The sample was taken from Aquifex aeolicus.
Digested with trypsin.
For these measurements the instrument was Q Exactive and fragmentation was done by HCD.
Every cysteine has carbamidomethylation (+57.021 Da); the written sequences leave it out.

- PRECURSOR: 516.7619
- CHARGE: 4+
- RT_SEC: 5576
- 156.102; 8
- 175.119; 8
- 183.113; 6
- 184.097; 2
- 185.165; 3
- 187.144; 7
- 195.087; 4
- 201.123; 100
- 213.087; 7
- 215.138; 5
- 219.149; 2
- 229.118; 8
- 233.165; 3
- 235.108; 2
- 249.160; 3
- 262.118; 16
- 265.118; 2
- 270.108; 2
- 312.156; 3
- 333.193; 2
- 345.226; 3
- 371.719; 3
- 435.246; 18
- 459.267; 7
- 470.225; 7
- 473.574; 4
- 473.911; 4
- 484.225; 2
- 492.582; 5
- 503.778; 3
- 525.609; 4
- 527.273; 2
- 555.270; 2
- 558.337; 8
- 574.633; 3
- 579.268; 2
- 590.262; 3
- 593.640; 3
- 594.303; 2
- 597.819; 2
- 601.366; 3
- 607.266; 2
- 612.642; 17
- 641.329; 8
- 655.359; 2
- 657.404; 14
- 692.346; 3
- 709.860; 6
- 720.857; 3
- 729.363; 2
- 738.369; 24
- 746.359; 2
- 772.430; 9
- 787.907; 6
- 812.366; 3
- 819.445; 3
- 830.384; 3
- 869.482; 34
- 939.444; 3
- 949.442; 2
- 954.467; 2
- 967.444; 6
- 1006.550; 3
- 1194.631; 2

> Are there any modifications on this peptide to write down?
No, none.

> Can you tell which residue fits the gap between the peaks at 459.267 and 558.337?
With a residue mass of 99.068, valine (V) matches the gap of 99.070.

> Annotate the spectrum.
y1 175.119, y3 345.226, y4 459.267, y5 558.337, y6 657.404, y7 772.430, y8 869.482, y8^2+ 435.246, y9 1006.550, y9^2+ 503.778, y11 1194.631, y11^2+ 597.819, y12^2+ 641.329, y13^2+ 709.860, y13^3+ 473.574, y14^2+ 738.369, y14^3+ 492.582, y15^2+ 787.907, y15^3+ 525.609, y16^3+ 574.633, y17^3+ 593.640, y18^3+ 612.642, b2 229.118, y14-H2O^2+ 729.363, b10-H2O 939.444, b10-H2O^2+ 470.225, a2 201.123, internal GH 195.087, internal PD 213.087, internal GGF 262.118, internal PDV 312.156, y13^3+ isotope 473.911

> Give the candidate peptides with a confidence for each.
DIGGFVGHSSTHPDVVNAVR
Estimated probability: 0.99
Runners-up: none found

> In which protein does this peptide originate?
Fructose-1,6-bisphosphate aldolase/phosphatase (fbp, O67659), residues 11 to 30.

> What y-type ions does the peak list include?
y1, y3, y4, y5, y6, y7, y8, y9, y11, y12, y13, y14, y15, y16, y17 and y18.